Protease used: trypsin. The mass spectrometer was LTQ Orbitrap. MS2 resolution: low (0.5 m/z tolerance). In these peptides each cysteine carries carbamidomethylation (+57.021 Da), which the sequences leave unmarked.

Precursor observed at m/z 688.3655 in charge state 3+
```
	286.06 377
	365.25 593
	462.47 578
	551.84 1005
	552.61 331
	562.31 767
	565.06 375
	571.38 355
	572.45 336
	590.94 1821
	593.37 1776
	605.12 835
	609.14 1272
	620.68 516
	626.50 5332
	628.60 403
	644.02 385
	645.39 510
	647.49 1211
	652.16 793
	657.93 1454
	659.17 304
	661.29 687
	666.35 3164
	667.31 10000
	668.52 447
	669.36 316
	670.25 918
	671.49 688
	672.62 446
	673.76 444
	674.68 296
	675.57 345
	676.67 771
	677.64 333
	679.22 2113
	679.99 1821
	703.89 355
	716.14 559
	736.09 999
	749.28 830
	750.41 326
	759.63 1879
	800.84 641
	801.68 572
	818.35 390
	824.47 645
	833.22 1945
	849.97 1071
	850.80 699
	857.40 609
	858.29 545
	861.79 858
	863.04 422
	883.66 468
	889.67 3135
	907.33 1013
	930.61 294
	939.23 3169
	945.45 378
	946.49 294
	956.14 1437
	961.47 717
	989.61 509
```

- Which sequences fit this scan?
  SVVLM[Oxidation]SHLGR[Label:13C(6)]PDGVPMPDK[Label:13C(6)]
Confidence: 0.99

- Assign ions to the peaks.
  b3 at 286.06, y3 at 365.25, b10++ at 551.84, y10++ at 562.31, y11++ at 590.94, y5 at 593.37, y17+++ at 626.50, y12++ at 647.49, b12++ at 657.93, b14++ at 736.09, y7 at 749.28, y7 13C at 750.41, y14++ at 759.63, y15++ at 833.22, b16++ at 849.97, y16++ at 889.67, y17++ at 939.23, b18++ at 956.14, y9 at 961.47

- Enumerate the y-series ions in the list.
  y3, y5, y7, y9, y10, y11, y12, y14, y15, y16 and y17.

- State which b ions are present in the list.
  b3, b10, b12, b14, b16 and b18.

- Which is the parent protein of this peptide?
  Phosphoglycerate kinase 1 (Pgk1, P09411), residues 57 to 75.

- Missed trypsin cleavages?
  No, none.